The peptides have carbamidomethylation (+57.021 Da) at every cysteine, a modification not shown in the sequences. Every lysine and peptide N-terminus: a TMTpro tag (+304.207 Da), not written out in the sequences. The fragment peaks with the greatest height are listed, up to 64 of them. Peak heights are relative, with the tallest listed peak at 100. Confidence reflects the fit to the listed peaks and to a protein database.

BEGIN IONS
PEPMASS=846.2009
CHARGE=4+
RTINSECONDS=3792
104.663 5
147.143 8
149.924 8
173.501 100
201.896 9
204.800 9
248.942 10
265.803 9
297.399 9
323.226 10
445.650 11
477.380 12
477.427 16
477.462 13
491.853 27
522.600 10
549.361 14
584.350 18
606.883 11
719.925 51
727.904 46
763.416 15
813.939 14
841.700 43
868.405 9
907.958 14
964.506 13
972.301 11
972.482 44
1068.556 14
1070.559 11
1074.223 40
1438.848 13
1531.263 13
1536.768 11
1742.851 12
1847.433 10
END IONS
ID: AKTEESAEACEEPEDDVKK
How sure: 0.90
Runners-up: none close
Formula: C119[13C]28H241N27[15N]8O51S | Precursor mass error: -0.6 ppm | Matched intensity: 44% | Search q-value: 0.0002 | Source protein: ATP-dependent RNA helicase DDX18 (Ddx18, Q8K363) | Location: 129-147 | Species: Mus musculus | Measured neutral mass: 3380.774 Da | Order taken from the database: A1-E5, S6-E8, C10-E11, P13-E14, V17-K19
Peak identities:
- 491.853: y3^2
- 549.361: y4^2
- 584.350: b5^2
- 606.883: y5^2
- 719.925: y7^2
- 727.904: b8^2
- 763.416: b9^2
- 841.700: precursor-18^4
- 907.958: b11^2
- 964.506: y11^2
- 972.482: b12^2
- 1438.848: y7

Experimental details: The sample is from Mus musculus. The protein sample was treated with trypsin for digestion. Spectra from Orbitrap Fusion, fragmentation method HCD.